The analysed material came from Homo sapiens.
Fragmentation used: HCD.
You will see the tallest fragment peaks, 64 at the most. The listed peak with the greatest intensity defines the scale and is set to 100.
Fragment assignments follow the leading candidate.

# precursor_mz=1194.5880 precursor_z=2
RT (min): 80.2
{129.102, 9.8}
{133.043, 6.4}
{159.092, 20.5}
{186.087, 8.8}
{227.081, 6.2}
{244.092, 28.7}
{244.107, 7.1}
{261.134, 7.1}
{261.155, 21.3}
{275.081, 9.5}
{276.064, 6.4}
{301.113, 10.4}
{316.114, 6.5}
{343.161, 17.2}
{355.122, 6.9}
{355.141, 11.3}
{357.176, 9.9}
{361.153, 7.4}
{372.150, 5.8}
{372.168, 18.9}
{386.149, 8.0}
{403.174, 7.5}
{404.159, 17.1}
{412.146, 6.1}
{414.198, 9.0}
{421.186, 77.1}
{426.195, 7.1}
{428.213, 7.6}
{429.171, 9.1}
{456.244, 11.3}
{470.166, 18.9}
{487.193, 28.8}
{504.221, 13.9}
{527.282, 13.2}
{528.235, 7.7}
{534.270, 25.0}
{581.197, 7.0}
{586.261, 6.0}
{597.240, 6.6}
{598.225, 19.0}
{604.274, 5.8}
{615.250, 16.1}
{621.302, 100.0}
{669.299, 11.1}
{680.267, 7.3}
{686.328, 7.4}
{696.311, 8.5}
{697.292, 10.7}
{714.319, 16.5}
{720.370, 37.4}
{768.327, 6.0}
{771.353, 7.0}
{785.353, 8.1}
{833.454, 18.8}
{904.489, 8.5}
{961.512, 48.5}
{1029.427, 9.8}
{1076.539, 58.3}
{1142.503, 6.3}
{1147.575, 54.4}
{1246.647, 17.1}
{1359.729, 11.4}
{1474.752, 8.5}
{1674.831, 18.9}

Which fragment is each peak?
261.16 is y2, 421.19 is y3, 534.27 is y4, 621.30 is y5, 720.37 is y6, 833.45 is y7, 904.49 is y8, 961.51 is y9, 1076.54 is y10, 1147.58 is y11, 1246.65 is y12, 1359.73 is y13, 1474.75 is y14, 1674.83 is y16, 244.11 is b2, 372.17 is b3, 487.19 is b4, 615.25 is b5, 714.32 is b6, 785.35 is b7, 1029.43 is b9, 1142.50 is b10, 129.10 is y1-H2O, 403.17 is y3-H2O, 404.16 is y3-NH3, 604.27 is y5-NH3, 355.14 is b3-NH3, 470.17 is b4-NH3, 597.24 is b5-H2O, 598.23 is b5-NH3, 696.31 is b6-H2O, 697.29 is b6-NH3, 768.33 is b7-NH3, 686.33 is a6, 186.09 is int(GQ), 244.09 is int(QD), 275.08 is int(C[Carbamidomethyl]N), 301.11 is int(GQD), 316.11 is int(AED), 343.16 is int(DQV), 357.18 is int(N[Deamidated]GAL), 361.15 is int(SIC[Carbamidomethyl]), 372.15 is int(QDQ), 414.20 is int(DQVA), 428.21 is int(QVAE), 429.17 is int(GQDQ), 133.04 is imm C(cam), 159.09 is imm W

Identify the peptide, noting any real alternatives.
WGQDQVAEDLVAN[Deamidated]GALVSIC[Carbamidomethyl]NK
ID confidence: 90%